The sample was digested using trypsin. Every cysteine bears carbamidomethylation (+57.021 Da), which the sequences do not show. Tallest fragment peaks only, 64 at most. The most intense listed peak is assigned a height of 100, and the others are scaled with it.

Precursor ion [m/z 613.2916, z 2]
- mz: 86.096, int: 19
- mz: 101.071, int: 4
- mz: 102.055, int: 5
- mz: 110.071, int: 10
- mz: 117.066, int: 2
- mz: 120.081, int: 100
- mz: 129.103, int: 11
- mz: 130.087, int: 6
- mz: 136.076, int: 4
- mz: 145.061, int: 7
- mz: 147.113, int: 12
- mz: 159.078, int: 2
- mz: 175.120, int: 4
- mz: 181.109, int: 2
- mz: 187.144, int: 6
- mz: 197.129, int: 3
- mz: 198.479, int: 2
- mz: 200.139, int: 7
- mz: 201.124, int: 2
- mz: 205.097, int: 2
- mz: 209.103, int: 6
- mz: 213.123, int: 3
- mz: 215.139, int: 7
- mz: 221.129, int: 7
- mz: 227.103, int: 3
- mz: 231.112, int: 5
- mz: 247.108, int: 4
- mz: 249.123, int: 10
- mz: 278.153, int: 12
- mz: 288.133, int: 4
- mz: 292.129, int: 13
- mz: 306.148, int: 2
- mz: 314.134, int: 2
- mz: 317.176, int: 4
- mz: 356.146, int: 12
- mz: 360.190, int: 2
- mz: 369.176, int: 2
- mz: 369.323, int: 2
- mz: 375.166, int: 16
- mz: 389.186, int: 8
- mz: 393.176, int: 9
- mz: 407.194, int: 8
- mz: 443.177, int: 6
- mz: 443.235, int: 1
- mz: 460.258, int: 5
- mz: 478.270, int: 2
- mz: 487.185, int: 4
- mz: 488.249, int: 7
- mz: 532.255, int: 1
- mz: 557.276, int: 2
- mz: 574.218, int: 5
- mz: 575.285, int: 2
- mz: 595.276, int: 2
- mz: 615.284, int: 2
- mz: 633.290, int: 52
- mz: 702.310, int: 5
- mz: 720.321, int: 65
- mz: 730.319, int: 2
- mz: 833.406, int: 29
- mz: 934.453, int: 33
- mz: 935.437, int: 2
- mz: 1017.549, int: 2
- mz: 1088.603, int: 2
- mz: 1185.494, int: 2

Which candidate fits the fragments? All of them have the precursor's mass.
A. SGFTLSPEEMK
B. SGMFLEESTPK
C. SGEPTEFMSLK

Choice A (SGFTLSPEEMK). The b and y ion matches total 10 for A, 2 for B and 3 for C.

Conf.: 0.99
Assignments: y1 147.113 | y2 278.153 | y3 407.194 | y5 633.290 | y6 720.321 | y7 833.406 | y8 934.453 | b2 145.061 | b3 292.129 | b4 393.176 | y1-H2O 129.103 | y1-NH3 130.087 | y3-H2O 389.186 | y5-H2O 615.284 | y6-H2O 702.310 | y9-H2O++ 532.255 | b4-H2O 375.166 | b5-H2O 488.249 | b6-H2O 575.285 | a2 117.066 | TL-CO internal 187.144 | TL-H2O internal 197.129 | LS internal 201.124 | GF internal 205.097 | TL internal 215.139 | FT-CO internal 221.129 | PE internal 227.103 | FT-H2O internal 231.112 | FT internal 249.123 | SPE internal 314.134 | PEE internal 356.146 | SPEE internal 443.177 | PEEM internal 487.185 | L/I immonium 86.096 | E immonium 102.055 | F immonium 120.081